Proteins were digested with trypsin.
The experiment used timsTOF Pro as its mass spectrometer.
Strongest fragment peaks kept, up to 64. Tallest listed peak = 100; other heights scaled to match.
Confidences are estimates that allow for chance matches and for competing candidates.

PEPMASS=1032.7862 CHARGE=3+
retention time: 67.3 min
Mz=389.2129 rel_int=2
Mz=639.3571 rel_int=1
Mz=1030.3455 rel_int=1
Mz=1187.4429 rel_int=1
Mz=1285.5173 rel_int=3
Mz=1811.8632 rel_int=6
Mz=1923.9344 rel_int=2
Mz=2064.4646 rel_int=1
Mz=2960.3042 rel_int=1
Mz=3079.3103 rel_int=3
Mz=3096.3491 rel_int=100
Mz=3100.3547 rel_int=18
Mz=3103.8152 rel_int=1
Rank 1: HC[+57.0215]MNEGWDGVVPVC[+57.0215]EAQQC[+57.0215]TVLHVDR
Probability: 60%
Annotated peaks: [(3096.3491, "prec"), (1811.8632, "y15"), (1285.5173, "b11"), (389.2129, "y3"), (639.3571, "y5"), (1030.3455, "b8")]